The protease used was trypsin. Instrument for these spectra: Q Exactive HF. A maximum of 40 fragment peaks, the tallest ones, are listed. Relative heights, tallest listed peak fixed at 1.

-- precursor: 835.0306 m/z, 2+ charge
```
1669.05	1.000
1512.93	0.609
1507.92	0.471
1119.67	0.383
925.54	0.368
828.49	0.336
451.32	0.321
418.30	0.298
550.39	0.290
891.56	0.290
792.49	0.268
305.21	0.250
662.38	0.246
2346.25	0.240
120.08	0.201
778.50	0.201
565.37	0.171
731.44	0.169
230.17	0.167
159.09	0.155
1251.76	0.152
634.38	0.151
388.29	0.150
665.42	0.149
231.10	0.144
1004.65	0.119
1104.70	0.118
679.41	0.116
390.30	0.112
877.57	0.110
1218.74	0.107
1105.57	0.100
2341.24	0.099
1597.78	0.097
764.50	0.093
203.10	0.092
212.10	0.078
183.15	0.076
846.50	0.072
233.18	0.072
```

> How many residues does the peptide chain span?
Peptide length = 10 residues.

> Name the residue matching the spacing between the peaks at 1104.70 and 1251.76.
Between the peaks lies a gap of 147.06, matching phenylalanine (F), for which the residue mass is 147.07.

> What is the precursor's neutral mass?
From (m/z − 1.00728) × 2 we get 1668.047 Da.

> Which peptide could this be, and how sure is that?
[+304.2071]-LFGGLVLDVK[+304.2071] (almost certain, 99%)

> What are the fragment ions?
immonium F	120.08
cleaved tag	305.21
a1+	390.30
b1+	418.30
y1+	451.32
y2+	550.39
b2+	565.37
y3+	665.42
b4+	679.41
a5+	764.50
y4+	778.50
b5+	792.49
y5+	877.57
b6+	891.56
b7+	1004.65
y8+	1104.70
b8+	1119.67
b9+	1218.74
y9+	1251.76
p+	1669.05

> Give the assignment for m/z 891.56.
What appears at m/z 891.56 is b6+, namely the first 6 residues (LFGGLV), charge 1+.

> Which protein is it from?
Electroneutral sodium bicarbonate exchanger 1 (Slc4a8, Q6RVG2), residues 451 to 460.

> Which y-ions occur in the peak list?
y1, y2, y3, y4, y5, y8 and y9.

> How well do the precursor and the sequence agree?
The calculated m/z equals 835.0308; accordingly, the error equals -0.3 ppm.